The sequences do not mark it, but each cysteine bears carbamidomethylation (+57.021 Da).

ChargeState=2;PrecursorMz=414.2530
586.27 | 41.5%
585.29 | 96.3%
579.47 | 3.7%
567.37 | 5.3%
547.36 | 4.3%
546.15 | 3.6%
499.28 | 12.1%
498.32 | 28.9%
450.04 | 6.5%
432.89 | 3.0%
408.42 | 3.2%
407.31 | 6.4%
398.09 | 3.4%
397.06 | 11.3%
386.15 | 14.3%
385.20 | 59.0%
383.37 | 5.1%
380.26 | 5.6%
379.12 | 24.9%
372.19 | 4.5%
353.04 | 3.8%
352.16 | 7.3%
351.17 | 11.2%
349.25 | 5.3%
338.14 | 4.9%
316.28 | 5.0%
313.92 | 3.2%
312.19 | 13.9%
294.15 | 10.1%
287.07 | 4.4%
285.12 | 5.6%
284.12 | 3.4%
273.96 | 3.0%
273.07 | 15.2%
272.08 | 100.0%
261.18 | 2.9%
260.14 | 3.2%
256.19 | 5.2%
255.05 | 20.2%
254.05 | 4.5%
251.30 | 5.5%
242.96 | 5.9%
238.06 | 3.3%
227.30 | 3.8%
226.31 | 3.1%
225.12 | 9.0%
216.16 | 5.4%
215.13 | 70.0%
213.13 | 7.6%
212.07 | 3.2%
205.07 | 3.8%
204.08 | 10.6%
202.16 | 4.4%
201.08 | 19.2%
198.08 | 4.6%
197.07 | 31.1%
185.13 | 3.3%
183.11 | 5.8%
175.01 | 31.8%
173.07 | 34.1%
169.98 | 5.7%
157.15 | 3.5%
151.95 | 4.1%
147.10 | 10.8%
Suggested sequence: ELSLIPR
Match probability: 0.99
Other candidates: -
Calculated monoisotopic mass: 826.4913 Da; Mass error: +0.2 ppm; Cleavages seen: 5 of 6; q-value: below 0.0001; From protein: Cytosol non-specific dipeptidase (pepD, D6GPZ8); Taxon: Filifactor alocis; Measured neutral mass: 826.491 Da
Annotated peaks: {"175.01": "y1", "215.13": "a2", "225.12": "b2-H2O", "254.05": "y2-H2O", "255.05": "y2-NH3", "272.08": "y2", "312.19": "b3-H2O", "385.20": "y3", "386.15": "y3 M+1", "498.32": "y4", "499.28": "y4 M+1", "585.29": "y5", "586.27": "y5 M+1"}

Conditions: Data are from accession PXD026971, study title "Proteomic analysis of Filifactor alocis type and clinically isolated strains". The sample derives from Filifactor alocis. Plate-grown cells (FAA, anaerobic, 3 days) suspended in PBS, digested with PreOmics iST kit; nano-LC C18 (EASY-Spray) 110 min gradient, Orbitrap Fusion DDA, HCD ion trap MS/MS; pooled reference sample for Progenesis label-free quantification. Digested with trypsin. Mass spectrometer Orbitrap Fusion, fragmentation HCD. The fragment scans are low resolution (about ±0.5 m/z).